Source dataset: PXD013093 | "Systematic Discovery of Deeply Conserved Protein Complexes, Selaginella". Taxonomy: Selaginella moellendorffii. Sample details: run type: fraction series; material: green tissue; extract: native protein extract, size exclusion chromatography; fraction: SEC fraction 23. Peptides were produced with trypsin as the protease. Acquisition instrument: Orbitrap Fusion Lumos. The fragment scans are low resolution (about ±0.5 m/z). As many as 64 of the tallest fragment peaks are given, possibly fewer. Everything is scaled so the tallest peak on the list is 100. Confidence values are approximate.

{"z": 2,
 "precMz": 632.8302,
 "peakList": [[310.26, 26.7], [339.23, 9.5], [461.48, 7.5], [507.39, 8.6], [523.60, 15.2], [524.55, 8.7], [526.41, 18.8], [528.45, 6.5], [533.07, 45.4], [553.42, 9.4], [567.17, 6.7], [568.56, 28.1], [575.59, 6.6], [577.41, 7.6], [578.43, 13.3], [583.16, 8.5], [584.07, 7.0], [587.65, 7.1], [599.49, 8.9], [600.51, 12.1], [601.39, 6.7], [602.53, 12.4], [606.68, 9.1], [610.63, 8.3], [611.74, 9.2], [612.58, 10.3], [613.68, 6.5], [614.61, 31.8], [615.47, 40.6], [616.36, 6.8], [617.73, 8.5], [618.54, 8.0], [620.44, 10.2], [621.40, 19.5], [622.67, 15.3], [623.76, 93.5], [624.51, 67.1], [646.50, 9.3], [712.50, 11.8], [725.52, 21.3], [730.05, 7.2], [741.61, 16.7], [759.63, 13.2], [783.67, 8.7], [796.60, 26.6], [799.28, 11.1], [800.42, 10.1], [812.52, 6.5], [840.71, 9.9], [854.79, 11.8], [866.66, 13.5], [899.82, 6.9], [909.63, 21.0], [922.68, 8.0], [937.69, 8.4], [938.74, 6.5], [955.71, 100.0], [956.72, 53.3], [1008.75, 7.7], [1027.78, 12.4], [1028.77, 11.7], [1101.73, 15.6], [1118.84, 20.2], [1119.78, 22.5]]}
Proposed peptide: ERLEAIAGDYK
Certainty: 99%
Other contenders: n/a
Mods: none | Elemental formula: C55H89N15O19 | Precursor error: -0.1 ppm | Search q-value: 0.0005 | Observed mass: 1263.646 Da | Order taken from the database: R2-L3, Y10-K11
Peak assignments: 310.26 [y2]; 528.45 [b4]; 553.42 [y5]; 568.56 [y10 2+]; 599.49 [b5]; 623.76 [parent-H2O 2+]; 712.50 [b6]; 783.67 [b7]; 840.71 [b8]; 866.66 [y8]; 937.69 [b9-H2O]; 955.71 [b9]; 956.72 [b9 13C]; 1101.73 [b10-NH3]; 1118.84 [b10 or y10-NH3]